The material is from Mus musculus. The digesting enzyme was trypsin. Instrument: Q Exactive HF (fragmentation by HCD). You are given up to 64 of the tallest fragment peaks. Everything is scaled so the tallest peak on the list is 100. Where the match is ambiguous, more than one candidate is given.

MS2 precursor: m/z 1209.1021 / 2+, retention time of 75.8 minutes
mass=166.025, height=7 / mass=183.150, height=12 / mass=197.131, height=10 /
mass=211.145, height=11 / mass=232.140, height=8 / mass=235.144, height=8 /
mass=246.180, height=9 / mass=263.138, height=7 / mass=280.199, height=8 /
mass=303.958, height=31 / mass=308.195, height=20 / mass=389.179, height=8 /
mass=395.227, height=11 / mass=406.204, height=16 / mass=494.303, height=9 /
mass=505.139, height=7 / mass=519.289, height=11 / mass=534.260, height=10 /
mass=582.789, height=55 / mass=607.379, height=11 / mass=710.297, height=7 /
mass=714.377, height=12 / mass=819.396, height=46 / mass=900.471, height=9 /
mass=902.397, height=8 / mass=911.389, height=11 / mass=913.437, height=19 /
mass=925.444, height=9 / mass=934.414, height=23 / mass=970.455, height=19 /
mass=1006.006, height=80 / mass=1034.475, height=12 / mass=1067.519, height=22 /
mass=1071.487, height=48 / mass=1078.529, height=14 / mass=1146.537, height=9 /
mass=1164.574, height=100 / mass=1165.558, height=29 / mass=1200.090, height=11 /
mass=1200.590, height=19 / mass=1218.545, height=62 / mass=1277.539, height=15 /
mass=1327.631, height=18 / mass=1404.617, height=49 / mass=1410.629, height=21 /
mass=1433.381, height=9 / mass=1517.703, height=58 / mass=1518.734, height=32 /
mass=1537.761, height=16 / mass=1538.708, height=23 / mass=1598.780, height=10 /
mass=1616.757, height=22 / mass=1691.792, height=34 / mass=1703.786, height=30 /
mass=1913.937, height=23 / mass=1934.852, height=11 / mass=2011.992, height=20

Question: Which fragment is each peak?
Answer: 232.140 (y2); 406.204 (y4); 519.289 (y5); 819.396 (y8); 934.414 (y9); 1071.487 (y10); 1218.545 (y11); 1404.617 (y12); 1517.703 (y13); 1616.757 (y14); 1703.786 (y15); 1913.937 (y17); 1006.006 (y18++); 263.138 (b2); 714.377 (b7); 900.471 (b9); 1598.780 (b14); 2011.992 (b18); 389.179 (b4-H2O); 235.144 (a2); 1200.090 (parent-H2O++); 1200.590 (parent-NH3++); 183.150 (internal-PI-CO); 211.145 (internal-PI); 308.195 (internal-PPI); 395.227 (internal-SPPI); 607.379 (internal-PPISVL)

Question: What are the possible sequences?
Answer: VYGSPPISVLWFHDGNEISSGR
How sure: 0.99

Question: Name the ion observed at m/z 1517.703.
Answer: You are looking at y13 at m/z 1517.703, which corresponds to the last 13 residues (LWFHDGNEISSGR), charge 1+.

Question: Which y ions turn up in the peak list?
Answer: y2, y4, y5, y8, y9, y10, y11, y12, y13, y14, y15, y17 and y18.

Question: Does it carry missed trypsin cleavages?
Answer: None.